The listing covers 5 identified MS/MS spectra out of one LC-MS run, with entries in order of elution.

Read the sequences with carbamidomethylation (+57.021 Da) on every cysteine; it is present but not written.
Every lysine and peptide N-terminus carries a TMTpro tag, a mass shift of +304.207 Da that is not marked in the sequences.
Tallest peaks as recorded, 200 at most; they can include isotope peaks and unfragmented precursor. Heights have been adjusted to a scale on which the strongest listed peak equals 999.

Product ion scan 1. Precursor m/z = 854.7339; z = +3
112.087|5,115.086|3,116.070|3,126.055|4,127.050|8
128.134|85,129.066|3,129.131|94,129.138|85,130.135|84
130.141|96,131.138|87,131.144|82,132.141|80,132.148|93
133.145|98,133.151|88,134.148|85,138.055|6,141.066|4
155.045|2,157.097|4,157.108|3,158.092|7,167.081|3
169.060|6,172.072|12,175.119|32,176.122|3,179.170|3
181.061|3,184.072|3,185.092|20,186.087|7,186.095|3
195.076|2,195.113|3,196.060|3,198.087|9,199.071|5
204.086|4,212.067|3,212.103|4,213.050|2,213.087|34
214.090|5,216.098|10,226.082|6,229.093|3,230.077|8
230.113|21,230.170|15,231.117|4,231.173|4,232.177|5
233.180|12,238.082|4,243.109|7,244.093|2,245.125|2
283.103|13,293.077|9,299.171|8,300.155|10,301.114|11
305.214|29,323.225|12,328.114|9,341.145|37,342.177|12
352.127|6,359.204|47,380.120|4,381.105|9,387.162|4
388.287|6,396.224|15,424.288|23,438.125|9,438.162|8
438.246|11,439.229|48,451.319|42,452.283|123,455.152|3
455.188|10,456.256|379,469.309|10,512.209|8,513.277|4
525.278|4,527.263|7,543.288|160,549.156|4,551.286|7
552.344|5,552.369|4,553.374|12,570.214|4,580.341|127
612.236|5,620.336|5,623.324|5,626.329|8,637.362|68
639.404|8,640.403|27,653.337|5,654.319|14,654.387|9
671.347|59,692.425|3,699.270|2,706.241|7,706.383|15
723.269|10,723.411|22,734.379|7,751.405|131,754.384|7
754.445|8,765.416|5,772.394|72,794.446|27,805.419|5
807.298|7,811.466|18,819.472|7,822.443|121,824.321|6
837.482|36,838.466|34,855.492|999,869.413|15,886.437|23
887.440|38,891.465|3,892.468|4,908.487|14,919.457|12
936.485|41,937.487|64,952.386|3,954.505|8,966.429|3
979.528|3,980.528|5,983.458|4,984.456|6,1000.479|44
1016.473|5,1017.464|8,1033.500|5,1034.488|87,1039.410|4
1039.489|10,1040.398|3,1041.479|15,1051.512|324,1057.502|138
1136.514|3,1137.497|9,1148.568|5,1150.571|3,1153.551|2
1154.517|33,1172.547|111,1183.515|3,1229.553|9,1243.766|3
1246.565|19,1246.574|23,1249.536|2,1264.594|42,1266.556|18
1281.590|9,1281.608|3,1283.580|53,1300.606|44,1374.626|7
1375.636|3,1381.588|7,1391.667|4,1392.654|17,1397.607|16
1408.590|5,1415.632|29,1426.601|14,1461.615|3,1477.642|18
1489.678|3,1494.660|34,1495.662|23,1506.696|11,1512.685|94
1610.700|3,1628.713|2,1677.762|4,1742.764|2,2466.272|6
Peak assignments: 175.119 y1 +R, 359.204 y3 +PS, 456.256 y4 +P, 543.288 y5 +S, 671.347 y6 +Q, 772.394 y7 +T, 886.437 y8 +N, 1000.479 y9 +N, 1057.502 y10 +G, 452.283 b1 +F, 580.341 b2 +Q, 637.362 b3 +G, 751.405 b4 +N, 822.443 b5 +A, 936.485 b6 +N, 1051.512 b7 +D, 1148.568 b8 +P, 157.108 y1-H2O, 158.092 y1-NH3, 245.125 y2-NH3, 342.177 y3-NH3, 438.246 y4-H2O, 439.229 y4-NH3, 525.278 y5-H2O, 653.337 y6-H2O, 654.319 y6-NH3, 754.384 y7-H2O, 869.413 y8-NH3, 983.458 y9-NH3, 1039.489 y10-H2O, 1154.517 y11-NH3, 1281.590 y12-H2O, 1397.607 y13-NH3, 1494.660 y14-NH3, 620.336 b3-NH3, 734.379 b4-NH3, 805.419 b5-NH3, 919.457 b6-NH3, 1033.500 b7-H2O, 1034.488 b7-NH3, 1246.565 b9-NH3, 1374.626 b10-NH3, 424.288 a1, 552.344 a2, 723.411 a4, 794.446 a5, 908.487 a6, 157.097 internal-SP-CO, 167.081 internal-SP-H2O, 172.072 internal-GN, 185.092 internal-SP, 186.087 internal-QG, 195.113 internal-PP, 198.087 internal-NT-H2O, 212.103 internal-TQ-H2O, 213.087 internal-DP, 216.098 internal-NT, 229.093 internal-NN, 230.077 internal-ND, 230.113 internal-TQ, 243.109 internal-QN, 244.093 internal-DQ, 301.114 internal-AND, 328.114 internal-DPD, 341.145 internal-PDQ, 387.162 internal-GNNT, 455.188 internal-PDQN, 512.209 internal-PDQNG, 112.087 Imm-R-NH3, 305.214 whole tag, 128.134 reporter ion, 129.131 reporter ion, 129.138 reporter ion, 130.135 reporter ion, 130.141 reporter ion, 131.138 reporter ion, 131.144 reporter ion, 132.141 reporter ion, 132.148 reporter ion, 133.145 reporter ion, 133.151 reporter ion, 134.148 reporter ion, 176.122 y1 13C, 186.095 internal-SP 13C, 214.090 internal-DP 13C, 231.117 internal-TQ 13C, 1375.636 b10-NH3 13C, 1495.662 y14-NH3 13C
Peptide: FQGNANDPDQNGNNTQSPPSR, probability 99%
Formula: C98[13C]7H161N33[15N]2O40; Bond coverage: 17 of 20; Species: Rattus norvegicus; Order not fixed by the main ion series: D9-N11, P19-S20

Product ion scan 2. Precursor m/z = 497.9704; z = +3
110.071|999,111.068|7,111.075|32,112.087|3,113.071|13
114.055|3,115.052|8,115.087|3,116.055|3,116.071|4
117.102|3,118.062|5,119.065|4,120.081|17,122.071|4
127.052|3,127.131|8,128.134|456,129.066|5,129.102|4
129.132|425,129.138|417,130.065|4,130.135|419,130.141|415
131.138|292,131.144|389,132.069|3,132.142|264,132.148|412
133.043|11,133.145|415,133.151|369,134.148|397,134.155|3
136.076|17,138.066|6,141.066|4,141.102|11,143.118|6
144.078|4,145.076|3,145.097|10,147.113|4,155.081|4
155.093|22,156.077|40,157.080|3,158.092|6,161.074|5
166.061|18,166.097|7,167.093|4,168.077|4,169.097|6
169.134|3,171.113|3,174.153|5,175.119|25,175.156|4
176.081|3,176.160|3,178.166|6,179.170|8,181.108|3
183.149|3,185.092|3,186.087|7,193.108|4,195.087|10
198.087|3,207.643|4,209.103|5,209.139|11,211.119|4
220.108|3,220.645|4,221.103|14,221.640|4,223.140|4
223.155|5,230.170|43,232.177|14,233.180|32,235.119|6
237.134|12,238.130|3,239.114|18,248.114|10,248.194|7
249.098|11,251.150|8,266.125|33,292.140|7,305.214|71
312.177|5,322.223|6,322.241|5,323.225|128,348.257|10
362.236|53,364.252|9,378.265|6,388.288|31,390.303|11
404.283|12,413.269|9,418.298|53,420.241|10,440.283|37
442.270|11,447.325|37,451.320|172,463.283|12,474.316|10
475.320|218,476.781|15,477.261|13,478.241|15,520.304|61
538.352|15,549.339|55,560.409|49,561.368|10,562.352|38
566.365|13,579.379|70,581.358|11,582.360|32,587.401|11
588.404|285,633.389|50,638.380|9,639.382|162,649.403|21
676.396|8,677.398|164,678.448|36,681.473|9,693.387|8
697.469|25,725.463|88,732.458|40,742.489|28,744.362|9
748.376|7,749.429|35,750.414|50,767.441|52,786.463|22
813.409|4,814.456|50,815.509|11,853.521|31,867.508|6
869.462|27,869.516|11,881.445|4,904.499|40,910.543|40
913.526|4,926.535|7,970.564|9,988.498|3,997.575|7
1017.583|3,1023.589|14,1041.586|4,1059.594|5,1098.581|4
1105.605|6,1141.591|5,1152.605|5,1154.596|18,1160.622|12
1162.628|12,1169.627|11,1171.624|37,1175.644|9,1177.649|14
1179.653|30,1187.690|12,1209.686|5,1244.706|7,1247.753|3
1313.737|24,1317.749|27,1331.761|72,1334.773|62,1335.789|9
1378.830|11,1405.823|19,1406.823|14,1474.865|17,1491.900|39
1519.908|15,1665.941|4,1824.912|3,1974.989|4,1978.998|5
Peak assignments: 451.320 y1 +K, 579.379 y2 +Q, 678.448 y3 +V, 815.509 y4 +H, 418.298 b1 +L, 549.339 b2 +M, 677.398 b3 +Q, 814.456 b4 +H, 913.526 b5 +V, 1041.586 b6 +Q, 561.368 y2-H2O, 562.352 y2-NH3, 926.535 y5-NH3, 390.303 a1, 649.403 a3, 786.463 a4, 1491.900 parent, 110.071 Imm-H, 305.214 whole tag, 127.131 reporter ion, 128.134 reporter ion, 129.132 reporter ion, 129.138 reporter ion, 130.135 reporter ion, 130.141 reporter ion, 131.138 reporter ion, 131.144 reporter ion, 132.142 reporter ion, 132.148 reporter ion, 133.145 reporter ion, 133.151 reporter ion, 134.148 reporter ion, 134.155 reporter ion, 111.075 Imm-H 13C
Peptide: LMQHVQK, probability 99%
Formula: C54[13C]14H116N14[15N]4O16S; Bond coverage: 6 of 6; Species: Rattus norvegicus; Order not fixed by the main ion series: none

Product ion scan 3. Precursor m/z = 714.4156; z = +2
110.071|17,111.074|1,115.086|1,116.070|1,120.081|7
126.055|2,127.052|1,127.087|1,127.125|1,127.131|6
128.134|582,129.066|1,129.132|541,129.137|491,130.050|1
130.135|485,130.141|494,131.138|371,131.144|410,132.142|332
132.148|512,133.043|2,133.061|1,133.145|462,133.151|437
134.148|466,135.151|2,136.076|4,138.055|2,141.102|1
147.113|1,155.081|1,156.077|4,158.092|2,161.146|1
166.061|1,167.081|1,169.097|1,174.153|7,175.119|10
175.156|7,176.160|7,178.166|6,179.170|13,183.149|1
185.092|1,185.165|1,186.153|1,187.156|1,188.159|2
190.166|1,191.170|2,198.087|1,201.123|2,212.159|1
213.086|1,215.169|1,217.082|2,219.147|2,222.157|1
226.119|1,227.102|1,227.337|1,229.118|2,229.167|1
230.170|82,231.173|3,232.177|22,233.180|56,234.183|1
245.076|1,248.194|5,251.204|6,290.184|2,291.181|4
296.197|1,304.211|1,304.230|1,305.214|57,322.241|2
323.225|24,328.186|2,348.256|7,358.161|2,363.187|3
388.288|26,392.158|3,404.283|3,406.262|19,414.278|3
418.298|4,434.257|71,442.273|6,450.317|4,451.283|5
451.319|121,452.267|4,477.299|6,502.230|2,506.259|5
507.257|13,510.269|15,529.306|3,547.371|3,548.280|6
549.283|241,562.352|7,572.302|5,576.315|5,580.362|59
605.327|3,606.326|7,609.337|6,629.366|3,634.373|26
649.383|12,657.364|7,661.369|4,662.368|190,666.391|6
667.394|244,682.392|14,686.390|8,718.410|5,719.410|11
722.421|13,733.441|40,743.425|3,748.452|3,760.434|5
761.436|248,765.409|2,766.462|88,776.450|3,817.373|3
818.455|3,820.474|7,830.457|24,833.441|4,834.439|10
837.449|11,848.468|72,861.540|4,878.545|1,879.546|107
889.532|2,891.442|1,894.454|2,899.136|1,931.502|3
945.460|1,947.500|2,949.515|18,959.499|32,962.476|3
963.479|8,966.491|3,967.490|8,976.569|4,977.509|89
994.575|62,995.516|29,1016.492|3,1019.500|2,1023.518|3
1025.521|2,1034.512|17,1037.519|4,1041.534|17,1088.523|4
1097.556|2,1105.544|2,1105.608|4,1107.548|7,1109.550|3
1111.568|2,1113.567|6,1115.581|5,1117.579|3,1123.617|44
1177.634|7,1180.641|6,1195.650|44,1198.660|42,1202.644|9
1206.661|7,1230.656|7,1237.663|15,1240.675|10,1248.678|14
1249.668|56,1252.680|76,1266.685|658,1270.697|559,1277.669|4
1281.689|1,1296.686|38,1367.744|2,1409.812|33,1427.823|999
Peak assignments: 451.319 y1 +K, 580.362 y2 +E, 667.394 y3 +S, 766.462 y4 +V, 879.546 y5 +L, 994.575 y6 +D, 434.257 b1 +E, 549.283 b2 +D, 662.368 b3 +L, 761.436 b4 +V, 848.468 b5 +S, 977.509 b6 +E, 562.352 y2-H2O, 649.383 y3-H2O, 748.452 y4-H2O, 861.540 y5-H2O, 976.569 y6-H2O, 743.425 b4-H2O, 830.457 b5-H2O, 959.499 b6-H2O, 406.262 a1, 634.373 a3, 733.441 a4, 820.474 a5, 949.515 a6, 1427.823 parent, 328.186 internal-DLV, 305.214 whole tag, 127.125 reporter ion, 127.131 reporter ion, 128.134 reporter ion, 129.132 reporter ion, 129.137 reporter ion, 130.135 reporter ion, 130.141 reporter ion, 131.138 reporter ion, 131.144 reporter ion, 132.142 reporter ion, 132.148 reporter ion, 133.145 reporter ion, 133.151 reporter ion, 134.148 reporter ion, 135.151 reporter ion
Peptide: EDLVSEK, probability 99%
Formula: C50[13C]14H108N10[15N]4O21; Bond coverage: 6 of 6; Species: Rattus norvegicus; Order not fixed by the main ion series: none

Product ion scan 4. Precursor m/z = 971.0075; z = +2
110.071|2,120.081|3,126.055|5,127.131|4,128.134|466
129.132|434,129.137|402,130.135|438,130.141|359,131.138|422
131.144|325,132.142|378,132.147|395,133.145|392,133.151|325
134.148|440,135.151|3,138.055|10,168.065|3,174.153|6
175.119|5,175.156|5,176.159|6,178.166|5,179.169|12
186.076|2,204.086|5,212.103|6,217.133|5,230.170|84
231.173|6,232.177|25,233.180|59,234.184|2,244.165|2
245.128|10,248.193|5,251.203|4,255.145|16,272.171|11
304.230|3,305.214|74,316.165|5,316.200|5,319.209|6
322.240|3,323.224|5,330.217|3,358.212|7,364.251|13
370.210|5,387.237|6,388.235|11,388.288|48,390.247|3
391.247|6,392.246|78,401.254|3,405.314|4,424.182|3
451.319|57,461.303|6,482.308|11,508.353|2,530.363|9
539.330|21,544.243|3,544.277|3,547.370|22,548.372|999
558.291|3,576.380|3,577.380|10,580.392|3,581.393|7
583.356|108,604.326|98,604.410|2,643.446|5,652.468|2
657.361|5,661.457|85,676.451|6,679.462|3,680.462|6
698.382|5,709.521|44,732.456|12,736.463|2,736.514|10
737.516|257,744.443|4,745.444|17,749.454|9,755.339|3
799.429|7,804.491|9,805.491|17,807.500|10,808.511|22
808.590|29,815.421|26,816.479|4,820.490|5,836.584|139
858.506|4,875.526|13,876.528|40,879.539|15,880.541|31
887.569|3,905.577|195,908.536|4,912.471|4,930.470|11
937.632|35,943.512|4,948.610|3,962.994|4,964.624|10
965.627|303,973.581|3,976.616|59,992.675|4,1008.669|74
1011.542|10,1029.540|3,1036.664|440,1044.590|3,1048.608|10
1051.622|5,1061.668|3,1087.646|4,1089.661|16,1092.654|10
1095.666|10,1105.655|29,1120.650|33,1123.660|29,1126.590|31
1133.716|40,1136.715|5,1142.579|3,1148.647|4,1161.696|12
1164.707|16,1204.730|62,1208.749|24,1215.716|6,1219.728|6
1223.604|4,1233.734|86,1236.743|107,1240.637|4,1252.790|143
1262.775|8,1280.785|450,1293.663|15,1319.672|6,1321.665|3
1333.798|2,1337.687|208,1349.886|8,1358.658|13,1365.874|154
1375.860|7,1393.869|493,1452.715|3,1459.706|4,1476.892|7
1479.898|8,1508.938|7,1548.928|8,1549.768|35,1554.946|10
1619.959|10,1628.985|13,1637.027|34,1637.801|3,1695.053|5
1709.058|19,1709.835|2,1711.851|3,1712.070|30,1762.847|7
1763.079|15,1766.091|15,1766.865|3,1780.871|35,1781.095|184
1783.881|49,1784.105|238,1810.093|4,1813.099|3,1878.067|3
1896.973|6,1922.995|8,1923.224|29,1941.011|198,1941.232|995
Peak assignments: 175.119 y1 +R, 272.171 y2 +P, 482.308 y4 +PI, 583.356 y5 +T, 698.382 y6 +D, 799.429 y7 +T, 930.470 y8 +M, 1029.540 y9 +V, 1126.590 y10 +P, 1240.637 y11 +N, 1337.687 y12 +P, 1452.715 y13 +D, 1549.768 y14 +P, 392.246 b1 +S, 604.326 b3 +PD, 815.421 b5 +PN, 912.471 b6 +P, 1011.542 b7 +V, 1142.579 b8 +M, 1358.658 b10 +TD, 1459.706 b11 +T, 255.145 y2-NH3, 1223.604 y11-NH3, 1319.672 y12-H2O, 364.251 a1, 461.303 a2, 1941.011 parent, 305.214 whole tag, 127.131 reporter ion, 128.134 reporter ion, 129.132 reporter ion, 129.137 reporter ion, 130.135 reporter ion, 130.141 reporter ion, 131.138 reporter ion, 131.144 reporter ion, 132.142 reporter ion, 132.147 reporter ion, 133.145 reporter ion, 133.151 reporter ion, 134.148 reporter ion, 135.151 reporter ion
Peptide: SPDPNPVMTDTPIPR, probability 90%
Formula: C78[13C]7H138N20[15N]2O27S; Bond coverage: 13 of 14; Species: Rattus norvegicus; Order not fixed by the main ion series: P12-I13

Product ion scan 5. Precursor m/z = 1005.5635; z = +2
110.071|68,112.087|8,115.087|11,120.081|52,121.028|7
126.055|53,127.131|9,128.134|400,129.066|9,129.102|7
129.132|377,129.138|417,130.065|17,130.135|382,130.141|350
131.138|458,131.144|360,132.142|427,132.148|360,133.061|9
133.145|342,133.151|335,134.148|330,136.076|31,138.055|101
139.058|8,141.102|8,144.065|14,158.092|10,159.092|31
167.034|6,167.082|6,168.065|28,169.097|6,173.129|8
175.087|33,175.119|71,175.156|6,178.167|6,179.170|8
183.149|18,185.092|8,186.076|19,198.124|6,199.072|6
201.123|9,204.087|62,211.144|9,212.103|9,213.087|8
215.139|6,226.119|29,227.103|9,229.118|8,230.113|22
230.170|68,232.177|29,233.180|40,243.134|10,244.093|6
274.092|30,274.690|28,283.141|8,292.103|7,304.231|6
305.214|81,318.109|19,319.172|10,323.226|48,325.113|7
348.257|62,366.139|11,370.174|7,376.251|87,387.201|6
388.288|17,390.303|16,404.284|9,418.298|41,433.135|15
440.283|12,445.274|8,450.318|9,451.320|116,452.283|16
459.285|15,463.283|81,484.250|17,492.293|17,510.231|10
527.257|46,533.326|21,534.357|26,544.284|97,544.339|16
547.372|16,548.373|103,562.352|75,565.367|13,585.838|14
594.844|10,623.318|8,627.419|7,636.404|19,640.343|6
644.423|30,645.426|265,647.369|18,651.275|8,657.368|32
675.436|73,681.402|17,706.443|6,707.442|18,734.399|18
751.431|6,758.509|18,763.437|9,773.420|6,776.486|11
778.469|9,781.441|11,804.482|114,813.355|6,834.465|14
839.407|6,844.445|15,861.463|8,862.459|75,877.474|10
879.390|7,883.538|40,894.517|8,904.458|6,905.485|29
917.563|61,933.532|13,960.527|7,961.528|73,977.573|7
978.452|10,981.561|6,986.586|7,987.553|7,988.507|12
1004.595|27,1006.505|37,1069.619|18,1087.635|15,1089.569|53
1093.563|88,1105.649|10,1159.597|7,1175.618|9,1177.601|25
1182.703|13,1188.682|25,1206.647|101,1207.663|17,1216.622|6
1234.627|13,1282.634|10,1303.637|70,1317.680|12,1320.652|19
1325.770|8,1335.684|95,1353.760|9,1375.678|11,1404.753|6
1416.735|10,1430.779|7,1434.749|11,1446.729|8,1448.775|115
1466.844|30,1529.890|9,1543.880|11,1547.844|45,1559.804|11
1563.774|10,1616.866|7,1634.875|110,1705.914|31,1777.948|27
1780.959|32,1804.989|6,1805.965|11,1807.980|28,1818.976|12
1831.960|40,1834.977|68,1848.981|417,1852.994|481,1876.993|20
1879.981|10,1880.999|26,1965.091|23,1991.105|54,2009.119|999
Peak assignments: 175.119 y1 +R, 319.172 y3 +GS, 544.284 y5 +PQ, 657.368 y6 +L, 905.485 y8 +TF, 1093.563 y10 +ST, 1206.647 y11 +L, 1335.684 y12 +E, 1448.775 y13 +L, 1547.844 y14 +V, 1634.875 y15 +S, 376.251 b1 +A, 463.283 b2 +S, 562.352 b3 +V, 675.436 b4 +L, 804.482 b5 +E, 917.563 b6 +L, 1105.649 b8 +ST, 1353.760 b10 +TF, 1466.844 b11 +L, 158.092 y1-NH3, 527.257 y5-NH3, 640.343 y6-NH3, 1317.680 y12-H2O, 1616.866 y15-H2O, 445.274 b2-H2O, 544.339 b3-H2O, 986.586 b7-H2O, 1087.635 b8-H2O, 1188.682 b9-H2O, 1818.976 b15-NH3, 348.257 a1, 534.357 a3, 776.486 a5, 1325.770 a10, 283.141 internal-PQG, 370.174 internal-PQGS, 112.087 Imm-R-NH3, 120.081 Imm-F, 305.214 whole tag, 127.131 reporter ion, 128.134 reporter ion, 129.132 reporter ion, 129.138 reporter ion, 130.135 reporter ion, 130.141 reporter ion, 131.138 reporter ion, 131.144 reporter ion, 132.142 reporter ion, 132.148 reporter ion, 133.145 reporter ion, 133.151 reporter ion, 134.148 reporter ion
Peptide: ASVLELSTTFLPQGSR, probability 99%
Formula: C83[13C]7H149N21[15N]2O28; Bond coverage: 11 of 15; Species: Rattus norvegicus; Order not fixed by the main ion series: S7-T8, T9-F10, P12-Q13, G14-S15

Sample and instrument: Biological source: Rattus norvegicus. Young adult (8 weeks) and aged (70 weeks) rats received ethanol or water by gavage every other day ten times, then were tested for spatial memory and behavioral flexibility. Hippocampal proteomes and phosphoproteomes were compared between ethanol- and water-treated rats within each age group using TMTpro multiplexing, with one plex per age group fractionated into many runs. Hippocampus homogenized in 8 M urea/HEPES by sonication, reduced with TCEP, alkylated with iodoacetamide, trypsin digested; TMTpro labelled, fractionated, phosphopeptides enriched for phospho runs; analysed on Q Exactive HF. Conditions of this sample: material: hippocampus; time: aged (70 weeks old at start); tmt mix: ethanol gavage and water gavage rats; fraction: 16. Proteins were proteolysed with trypsin. Instrument used: Q Exactive HF.